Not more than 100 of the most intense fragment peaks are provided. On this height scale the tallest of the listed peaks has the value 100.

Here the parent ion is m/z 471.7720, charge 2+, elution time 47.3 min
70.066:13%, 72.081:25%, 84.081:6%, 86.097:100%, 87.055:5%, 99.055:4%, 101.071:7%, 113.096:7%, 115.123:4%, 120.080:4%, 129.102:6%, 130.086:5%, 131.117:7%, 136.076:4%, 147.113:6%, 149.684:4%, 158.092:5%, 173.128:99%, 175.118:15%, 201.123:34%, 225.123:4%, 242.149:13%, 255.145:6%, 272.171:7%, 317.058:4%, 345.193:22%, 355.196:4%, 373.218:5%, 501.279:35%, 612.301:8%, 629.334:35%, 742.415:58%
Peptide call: LSLQTQPR (prob. 0.99)
PTMs: none
Calculated monoisotopic mass: 941.5294 Da
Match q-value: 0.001
Source protein: Uncharacterized protein (CHLRE_14g608900v5, A0A2K3CX56)
Residues: 374-381
Observed mass: 941.529 Da
Stretches of unproven order: L1-S2, T5-Q6
Identified fragments: immonium P 70.066, immonium L/I 86.097, immonium Q 101.071, y1-NH3 158.092, a2 173.128, y1 175.118, b2 201.123, internal-LQ 242.149, y2-NH3 255.145, y2 272.171, y4 501.279, y5 629.334, y6 742.415

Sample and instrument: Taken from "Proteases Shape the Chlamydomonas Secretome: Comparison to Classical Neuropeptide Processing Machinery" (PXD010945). Biological source: Chlamydomonas reinhardtii. Experimental condition: material: soluble secretome of mating gametes; extract: SDS-PAGE gel slice, tryptic digest. The digest was prepared with trypsin. MS instrument: Orbitrap Fusion.